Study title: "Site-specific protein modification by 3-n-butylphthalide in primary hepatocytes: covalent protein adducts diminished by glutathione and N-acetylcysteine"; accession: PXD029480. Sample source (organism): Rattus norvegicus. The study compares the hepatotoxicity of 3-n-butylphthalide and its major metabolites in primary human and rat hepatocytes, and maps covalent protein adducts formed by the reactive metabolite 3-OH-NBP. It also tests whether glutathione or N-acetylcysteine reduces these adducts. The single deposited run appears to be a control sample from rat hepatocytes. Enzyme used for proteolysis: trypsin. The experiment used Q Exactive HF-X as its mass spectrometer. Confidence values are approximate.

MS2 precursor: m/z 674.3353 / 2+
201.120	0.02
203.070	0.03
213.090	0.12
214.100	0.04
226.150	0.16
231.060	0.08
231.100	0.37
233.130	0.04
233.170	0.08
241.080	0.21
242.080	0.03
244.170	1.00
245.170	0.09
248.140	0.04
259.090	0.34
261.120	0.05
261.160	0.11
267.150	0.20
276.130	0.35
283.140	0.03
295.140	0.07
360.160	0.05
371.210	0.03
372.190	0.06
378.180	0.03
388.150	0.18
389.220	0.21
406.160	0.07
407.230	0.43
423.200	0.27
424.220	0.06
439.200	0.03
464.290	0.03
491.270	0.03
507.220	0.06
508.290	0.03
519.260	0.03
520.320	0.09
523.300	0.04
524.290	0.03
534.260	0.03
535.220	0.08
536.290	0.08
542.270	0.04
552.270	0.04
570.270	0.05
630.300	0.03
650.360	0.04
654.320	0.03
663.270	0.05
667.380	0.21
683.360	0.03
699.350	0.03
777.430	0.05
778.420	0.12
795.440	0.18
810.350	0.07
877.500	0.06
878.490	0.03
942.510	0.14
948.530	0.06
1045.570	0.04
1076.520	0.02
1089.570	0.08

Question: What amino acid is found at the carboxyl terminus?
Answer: Lysine (K).

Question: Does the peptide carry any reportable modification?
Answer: No, none to report.

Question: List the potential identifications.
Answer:
  EEFFQFLYPK	99%

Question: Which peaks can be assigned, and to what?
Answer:
a2 231.100
b2-H2O 241.080
y2 244.170
b2 259.090
internal-FL 261.160
b3-H2O 388.150
y3-H2O 389.220
b3 406.160
y3 407.230
internal-FFQ 423.200
internal-FLY 424.220
y4 520.320
b4-H2O 535.220
internal-FQFL 536.290
internal-FFQF 570.270
y5-NH3 650.360
b5-H2O 663.270
y5 667.380
y6-NH3 778.420
y6 795.440
b6-H2O 810.350
y7 942.510
y8 1089.570

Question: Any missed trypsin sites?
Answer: It has none.

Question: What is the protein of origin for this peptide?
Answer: ATP synthase peripheral stalk subunit b, mitochondrial (Atp5pb, P19511), residues 61 to 70.

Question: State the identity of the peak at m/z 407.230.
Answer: m/z 407.230 represents y3, namely the last 3 residues (YPK), charge 1+.

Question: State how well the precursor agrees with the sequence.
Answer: Expected m/z 674.3346; deviation +1.0 ppm.